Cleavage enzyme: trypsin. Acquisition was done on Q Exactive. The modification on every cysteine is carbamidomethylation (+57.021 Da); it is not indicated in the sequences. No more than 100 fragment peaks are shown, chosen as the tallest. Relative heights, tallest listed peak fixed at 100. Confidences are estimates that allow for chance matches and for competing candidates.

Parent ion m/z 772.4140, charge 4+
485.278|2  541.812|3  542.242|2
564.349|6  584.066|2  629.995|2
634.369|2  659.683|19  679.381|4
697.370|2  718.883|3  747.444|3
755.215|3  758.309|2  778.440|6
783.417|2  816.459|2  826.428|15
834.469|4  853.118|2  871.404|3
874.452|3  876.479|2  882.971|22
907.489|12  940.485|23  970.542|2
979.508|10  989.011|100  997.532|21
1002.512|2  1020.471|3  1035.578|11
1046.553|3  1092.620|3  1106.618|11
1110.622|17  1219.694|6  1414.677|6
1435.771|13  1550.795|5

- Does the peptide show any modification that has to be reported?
  None.

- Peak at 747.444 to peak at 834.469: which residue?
  Here the gap is 87.025, a match for serine (S) with its residue mass of 87.032.

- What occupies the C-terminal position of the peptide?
  R, arginine.

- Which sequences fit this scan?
  KKFETLSYLPDLTDSELAKEVDYLIR (confidence 0.99)

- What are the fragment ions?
  564.349 = y4+; 679.381 = y5+; 778.440 = y6+; 907.489 = y7+; 1035.578 = y8+; 1106.618 = y9+; 1219.694 = y10+; 1550.795 = y13+; 882.971 = y15++; 940.485 = y16++; 989.011 = y17++; 659.683 = y17+++; 697.370 = y18+++; 747.444 = b6+; 834.469 = b7+; 997.532 = b8+; 1110.622 = b9+; 1435.771 = b12+; 826.428 = b14++; 874.452 = y15-NH3++; 816.459 = b7-H2O+; 979.508 = b8-H2O+; 1092.620 = b9-H2O+; 542.242 = int PDLTD

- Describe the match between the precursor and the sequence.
  Against the calculated m/z of 772.4129, the error is +1.5 ppm.

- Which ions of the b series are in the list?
  b6, b7, b8, b9, b12 and b14.